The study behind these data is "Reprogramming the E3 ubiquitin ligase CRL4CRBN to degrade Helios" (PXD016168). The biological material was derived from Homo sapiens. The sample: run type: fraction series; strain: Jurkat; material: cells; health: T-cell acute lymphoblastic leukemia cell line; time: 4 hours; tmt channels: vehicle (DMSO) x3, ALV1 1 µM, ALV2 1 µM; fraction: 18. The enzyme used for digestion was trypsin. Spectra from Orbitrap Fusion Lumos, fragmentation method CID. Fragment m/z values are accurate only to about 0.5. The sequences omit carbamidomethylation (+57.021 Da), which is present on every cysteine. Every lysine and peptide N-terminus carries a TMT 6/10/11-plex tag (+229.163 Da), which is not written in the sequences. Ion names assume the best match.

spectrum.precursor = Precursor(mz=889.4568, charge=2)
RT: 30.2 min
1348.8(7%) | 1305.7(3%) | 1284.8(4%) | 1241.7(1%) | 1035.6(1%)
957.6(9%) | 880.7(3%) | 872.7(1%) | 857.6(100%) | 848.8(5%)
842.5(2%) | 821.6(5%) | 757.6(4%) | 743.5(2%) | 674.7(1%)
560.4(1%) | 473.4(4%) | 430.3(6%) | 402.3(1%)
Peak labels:
402.3	a2
430.3	b2
473.4	y2
560.4	y3
743.5	b5
821.6	y5
842.5	b6
880.7	prec-H2O^2+
957.6	b7
1035.6	y7
1305.7	b10
1348.8	y10
Best match: AEPSEVDM[+15.9949]NSPK, secure, 99%
Calculated mass: 1776.8970 Da
Precursor error: +1.2 ppm
Share of listed intensity explained: 27%
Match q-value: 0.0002
Organism: Homo sapiens
Observed mass: 1776.899 Da
Stretches of unproven order: A1-E2, P3-E5, M8-N9, P11-K12